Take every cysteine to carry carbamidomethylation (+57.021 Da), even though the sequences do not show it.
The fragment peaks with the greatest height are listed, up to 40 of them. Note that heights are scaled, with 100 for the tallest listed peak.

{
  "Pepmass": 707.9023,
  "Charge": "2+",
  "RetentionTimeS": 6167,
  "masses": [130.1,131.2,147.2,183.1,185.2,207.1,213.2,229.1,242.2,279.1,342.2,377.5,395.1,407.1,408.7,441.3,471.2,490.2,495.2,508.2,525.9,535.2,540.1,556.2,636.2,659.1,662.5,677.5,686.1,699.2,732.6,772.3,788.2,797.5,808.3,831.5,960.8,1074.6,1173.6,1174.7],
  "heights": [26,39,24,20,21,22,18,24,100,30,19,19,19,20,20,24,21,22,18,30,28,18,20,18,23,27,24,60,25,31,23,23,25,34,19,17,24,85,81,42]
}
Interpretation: IQVNEVELLVMK
ID confidence: 0.99
Close rivals: -
Chemical formula: C63H111N15O19S
Error: -0.1 ppm
Share of listed intensity explained: 42%
Bond coverage: 8 of 11
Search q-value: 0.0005
Observed mass: 1413.790 Da
Order taken from the database: I1-Q2, E7-L8, V10-M11
Peak annotations:
- y(1)-NH3, 130.1
- y(1), 147.2
- b(2), 242.2
- y(3), 377.5
- y(4), 490.2
- prec-H2O++, 699.2
- y(6), 732.6
- y(7), 831.5
- y(8), 960.8
- y(9), 1074.6
- y(10), 1173.6
- y(10) isotope, 1174.7

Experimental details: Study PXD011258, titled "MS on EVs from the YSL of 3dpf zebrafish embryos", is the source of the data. The biological material was derived from Danio rerio. Experimental condition: material: extracellular vesicles. Enzymatic digestion was performed using trypsin. The mass spectrometer used was LTQ Orbitrap, with HCD as the fragmentation method. Fragments were measured at unit resolution, so match them within 0.5 m/z.